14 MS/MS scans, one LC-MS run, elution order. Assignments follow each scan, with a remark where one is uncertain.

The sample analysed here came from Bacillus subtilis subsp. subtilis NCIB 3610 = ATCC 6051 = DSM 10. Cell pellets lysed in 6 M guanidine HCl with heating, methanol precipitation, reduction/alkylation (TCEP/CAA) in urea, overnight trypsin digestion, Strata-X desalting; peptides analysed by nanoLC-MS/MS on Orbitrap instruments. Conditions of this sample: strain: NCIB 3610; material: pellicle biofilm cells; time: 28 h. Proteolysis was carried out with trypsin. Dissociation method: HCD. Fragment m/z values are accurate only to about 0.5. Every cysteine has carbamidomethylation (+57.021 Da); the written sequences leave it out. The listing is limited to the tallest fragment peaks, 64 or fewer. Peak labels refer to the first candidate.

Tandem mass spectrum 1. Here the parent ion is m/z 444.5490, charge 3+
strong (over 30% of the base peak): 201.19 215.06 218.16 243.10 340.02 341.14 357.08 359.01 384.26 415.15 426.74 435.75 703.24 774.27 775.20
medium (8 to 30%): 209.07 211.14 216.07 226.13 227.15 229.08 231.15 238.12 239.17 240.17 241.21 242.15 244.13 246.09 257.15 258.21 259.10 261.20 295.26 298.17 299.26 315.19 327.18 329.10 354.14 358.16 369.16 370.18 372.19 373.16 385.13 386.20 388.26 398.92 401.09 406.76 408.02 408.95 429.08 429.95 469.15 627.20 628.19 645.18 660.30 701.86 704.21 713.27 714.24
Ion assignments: nothing assigned
Ranking: not identified
Measured neutral mass: 1330.625 Da

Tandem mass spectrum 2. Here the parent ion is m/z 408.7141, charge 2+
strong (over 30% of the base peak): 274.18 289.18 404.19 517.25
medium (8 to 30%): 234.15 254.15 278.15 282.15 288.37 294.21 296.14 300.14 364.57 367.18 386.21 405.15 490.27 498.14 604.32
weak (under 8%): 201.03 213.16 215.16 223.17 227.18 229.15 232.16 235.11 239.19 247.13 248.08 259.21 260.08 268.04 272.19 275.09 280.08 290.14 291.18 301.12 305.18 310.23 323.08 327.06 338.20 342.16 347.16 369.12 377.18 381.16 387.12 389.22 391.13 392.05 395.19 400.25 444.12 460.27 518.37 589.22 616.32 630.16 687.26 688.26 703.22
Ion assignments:
232.16,y(2)
289.18,y(3)
404.19,y(4)
517.25,y(5)
300.14,b(3)
386.21,y(4)-H2O
282.15,b(3)-H2O
395.19,b(4)-H2O
405.15,y(4) M+1
518.37,y(5) M+1
Ranking:
  EGLIDGGR [95%]
Share of listed intensity explained: 44%
From protein: Putative esterase YitV (yitV, P70948)
Position in protein: 102-109
Measured neutral mass: 815.414 Da

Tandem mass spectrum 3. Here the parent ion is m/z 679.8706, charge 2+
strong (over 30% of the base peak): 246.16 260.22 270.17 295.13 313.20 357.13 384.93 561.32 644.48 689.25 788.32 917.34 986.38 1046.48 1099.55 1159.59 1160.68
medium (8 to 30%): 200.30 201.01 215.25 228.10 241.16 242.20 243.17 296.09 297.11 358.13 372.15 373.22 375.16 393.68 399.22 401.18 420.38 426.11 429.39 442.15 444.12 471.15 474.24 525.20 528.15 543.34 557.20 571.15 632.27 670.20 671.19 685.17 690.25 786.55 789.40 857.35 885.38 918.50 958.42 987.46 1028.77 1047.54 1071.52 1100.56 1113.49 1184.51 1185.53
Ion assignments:
260.22,y(2)
958.42,y(9)
401.18,b(3)
557.20,b(5)
685.17,b(6)
786.55,b(7)
857.35,b(8)
429.39,b(8)^2
986.38,b(9)
1099.55,b(10)
242.20,y(2)-H2O
243.17,y(2)-NH3
671.19,p-H2O^2
987.46,b(9) M+1
1100.56,b(10) M+1
Ranking:
  REDGVQTAEILK [60%]
  anything else [40%]
Measured neutral mass: 1357.727 Da

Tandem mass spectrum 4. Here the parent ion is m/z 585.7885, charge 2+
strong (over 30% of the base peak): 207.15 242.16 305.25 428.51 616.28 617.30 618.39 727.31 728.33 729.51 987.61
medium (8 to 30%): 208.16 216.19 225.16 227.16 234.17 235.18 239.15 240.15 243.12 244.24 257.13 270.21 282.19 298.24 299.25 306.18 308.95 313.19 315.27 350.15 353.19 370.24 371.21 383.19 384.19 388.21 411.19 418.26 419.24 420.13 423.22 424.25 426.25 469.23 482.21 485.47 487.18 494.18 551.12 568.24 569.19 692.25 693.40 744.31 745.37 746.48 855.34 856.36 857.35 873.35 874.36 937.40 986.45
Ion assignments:
411.19,y(3)
482.21,y(4)
298.24,y(5)^2
692.25,y(6)
235.18,b(2)
350.15,b(3)
207.15,a(2)
Ranking:
  SFDEPIAYTK [60%]
  anything else [40%]
Measured neutral mass: 1169.562 Da

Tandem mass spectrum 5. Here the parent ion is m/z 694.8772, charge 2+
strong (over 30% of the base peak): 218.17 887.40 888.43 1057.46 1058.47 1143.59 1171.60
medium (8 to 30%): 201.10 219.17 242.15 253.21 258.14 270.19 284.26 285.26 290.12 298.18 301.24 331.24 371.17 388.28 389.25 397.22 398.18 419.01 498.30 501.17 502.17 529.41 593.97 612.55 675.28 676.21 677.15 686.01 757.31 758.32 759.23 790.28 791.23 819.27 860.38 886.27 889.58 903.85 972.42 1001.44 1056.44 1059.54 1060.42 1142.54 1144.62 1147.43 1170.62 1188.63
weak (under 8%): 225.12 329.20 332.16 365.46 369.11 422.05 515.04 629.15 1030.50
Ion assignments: nothing assigned
Ranking: no reliable match
Measured neutral mass: 1387.740 Da

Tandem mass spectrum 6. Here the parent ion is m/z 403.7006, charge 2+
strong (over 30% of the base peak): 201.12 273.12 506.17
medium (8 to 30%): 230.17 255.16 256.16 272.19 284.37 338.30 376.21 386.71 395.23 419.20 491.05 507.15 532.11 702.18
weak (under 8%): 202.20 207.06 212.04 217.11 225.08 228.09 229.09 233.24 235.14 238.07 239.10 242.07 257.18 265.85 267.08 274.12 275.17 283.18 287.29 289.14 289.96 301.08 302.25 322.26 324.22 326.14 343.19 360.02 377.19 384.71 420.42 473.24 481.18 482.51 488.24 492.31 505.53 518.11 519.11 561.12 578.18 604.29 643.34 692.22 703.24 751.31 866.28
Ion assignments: nothing assigned
Ranking: none found
Measured neutral mass: 805.387 Da

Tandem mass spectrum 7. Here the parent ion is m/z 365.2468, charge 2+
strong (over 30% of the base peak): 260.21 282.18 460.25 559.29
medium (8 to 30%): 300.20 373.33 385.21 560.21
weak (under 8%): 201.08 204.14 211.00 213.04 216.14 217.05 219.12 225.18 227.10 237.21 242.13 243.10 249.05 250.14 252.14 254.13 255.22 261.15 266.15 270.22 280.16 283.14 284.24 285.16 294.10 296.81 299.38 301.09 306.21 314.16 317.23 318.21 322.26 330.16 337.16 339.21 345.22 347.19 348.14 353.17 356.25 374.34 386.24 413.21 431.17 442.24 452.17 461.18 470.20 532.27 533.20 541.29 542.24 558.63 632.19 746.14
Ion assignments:
260.21,y(2)
373.33,y(3)
460.25,y(4)
559.29,y(5)
270.22,b(3)
541.29,y(5)-H2O
252.14,b(3)-H2O
339.21,b(4)-H2O
374.34,y(3) M+1
461.18,y(4) M+1
542.24,y(5)-H2O M+1
560.21,y(5) M+1
Ranking:
  GLVSIIK [90%]
Share of listed intensity explained: 57%
From protein: Teichoic acid poly(glycerol phosphate) polymerase (tagF, P13485)
Position in protein: 299-305
Measured neutral mass: 728.479 Da

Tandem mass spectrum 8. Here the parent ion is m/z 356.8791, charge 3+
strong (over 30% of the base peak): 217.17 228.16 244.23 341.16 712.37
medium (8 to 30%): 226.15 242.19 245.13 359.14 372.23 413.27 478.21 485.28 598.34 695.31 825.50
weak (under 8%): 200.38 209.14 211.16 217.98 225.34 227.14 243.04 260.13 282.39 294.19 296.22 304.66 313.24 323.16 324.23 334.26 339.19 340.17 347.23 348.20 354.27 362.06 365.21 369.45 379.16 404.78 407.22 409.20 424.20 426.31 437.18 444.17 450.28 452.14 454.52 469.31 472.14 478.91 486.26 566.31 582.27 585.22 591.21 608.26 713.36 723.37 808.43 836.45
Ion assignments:
260.13,y(2)
347.23,y(3)
294.19,b(3)
407.22,b(4)
242.19,y(2)-H2O
478.21,y(4) or b(5)
Ranking:
  GVHLALMSLK [35%]
  anything else [65%]
Measured neutral mass: 1067.615 Da

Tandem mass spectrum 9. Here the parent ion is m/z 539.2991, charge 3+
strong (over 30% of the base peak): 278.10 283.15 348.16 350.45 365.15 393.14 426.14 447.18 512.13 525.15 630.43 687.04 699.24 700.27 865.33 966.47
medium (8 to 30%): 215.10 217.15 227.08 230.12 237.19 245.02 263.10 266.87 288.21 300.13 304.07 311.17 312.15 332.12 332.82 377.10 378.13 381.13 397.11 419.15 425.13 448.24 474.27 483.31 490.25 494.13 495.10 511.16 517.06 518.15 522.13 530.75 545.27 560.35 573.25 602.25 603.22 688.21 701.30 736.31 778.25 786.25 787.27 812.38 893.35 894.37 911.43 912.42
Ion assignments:
288.21,y(2)
545.27,y(4)
602.25,y(5)
699.24,y(6)
812.38,y(7)
911.43,y(8)
525.15,y(9)^2
245.02,b(2)
227.08,b(2)-H2O
350.45,y(9)^3 or y(6)^2
603.22,y(5) M+1
700.27,y(6) M+1
Ranking:
  EDIPLHVLPGQEIR [90%]
Share of listed intensity explained: 25%
Measured neutral mass: 1614.875 Da

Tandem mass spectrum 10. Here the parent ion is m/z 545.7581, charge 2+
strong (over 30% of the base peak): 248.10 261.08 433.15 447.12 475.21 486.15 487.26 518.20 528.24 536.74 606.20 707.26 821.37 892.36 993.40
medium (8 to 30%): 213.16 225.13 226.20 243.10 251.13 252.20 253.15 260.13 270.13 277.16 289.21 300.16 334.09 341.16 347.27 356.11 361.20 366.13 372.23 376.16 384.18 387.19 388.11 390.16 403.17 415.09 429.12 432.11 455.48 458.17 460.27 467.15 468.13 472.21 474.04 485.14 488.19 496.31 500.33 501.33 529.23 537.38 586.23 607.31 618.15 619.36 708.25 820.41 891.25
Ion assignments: nothing assigned
Ranking: none found
Measured neutral mass: 1089.502 Da

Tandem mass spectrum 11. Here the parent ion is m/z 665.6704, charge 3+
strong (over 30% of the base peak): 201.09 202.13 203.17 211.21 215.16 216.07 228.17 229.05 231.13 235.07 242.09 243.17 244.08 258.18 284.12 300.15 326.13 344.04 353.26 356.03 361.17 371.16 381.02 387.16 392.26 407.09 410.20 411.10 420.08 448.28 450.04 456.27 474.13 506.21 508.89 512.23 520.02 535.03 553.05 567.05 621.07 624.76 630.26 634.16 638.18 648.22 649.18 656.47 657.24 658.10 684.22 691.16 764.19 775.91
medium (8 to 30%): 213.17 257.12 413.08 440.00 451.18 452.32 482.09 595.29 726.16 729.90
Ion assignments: nothing assigned
Ranking: no reliable match
Measured neutral mass: 1993.989 Da

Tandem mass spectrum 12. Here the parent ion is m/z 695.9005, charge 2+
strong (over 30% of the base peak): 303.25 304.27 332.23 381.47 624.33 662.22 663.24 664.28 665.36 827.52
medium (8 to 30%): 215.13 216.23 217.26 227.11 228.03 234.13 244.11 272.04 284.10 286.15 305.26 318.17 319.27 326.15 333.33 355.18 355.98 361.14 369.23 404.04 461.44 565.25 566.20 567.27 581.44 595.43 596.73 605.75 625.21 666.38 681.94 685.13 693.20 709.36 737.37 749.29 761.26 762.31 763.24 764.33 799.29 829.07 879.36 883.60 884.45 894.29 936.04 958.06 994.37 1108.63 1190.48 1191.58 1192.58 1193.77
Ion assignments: nothing assigned
Ranking: unidentified
Measured neutral mass: 1389.786 Da

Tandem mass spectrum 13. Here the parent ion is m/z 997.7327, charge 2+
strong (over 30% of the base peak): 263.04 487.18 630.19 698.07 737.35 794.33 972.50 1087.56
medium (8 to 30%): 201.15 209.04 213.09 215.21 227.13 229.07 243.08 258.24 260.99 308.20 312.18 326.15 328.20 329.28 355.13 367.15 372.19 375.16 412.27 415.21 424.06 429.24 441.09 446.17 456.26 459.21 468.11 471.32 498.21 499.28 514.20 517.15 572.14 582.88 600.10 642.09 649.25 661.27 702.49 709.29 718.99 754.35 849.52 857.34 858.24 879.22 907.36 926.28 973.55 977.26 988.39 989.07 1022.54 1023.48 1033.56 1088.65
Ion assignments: nothing assigned
Ranking: unassigned
Measured neutral mass: 1993.451 Da

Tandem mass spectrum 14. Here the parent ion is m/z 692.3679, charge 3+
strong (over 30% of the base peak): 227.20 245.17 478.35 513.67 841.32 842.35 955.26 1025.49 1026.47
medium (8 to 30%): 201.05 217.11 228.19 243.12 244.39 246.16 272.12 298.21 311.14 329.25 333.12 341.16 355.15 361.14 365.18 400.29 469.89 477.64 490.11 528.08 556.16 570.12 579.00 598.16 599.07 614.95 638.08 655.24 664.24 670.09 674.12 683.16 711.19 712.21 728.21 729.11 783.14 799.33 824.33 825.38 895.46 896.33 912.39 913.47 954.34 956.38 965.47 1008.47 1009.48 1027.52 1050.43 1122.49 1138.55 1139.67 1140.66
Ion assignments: nothing assigned
Ranking: not identified
Measured neutral mass: 2074.082 Da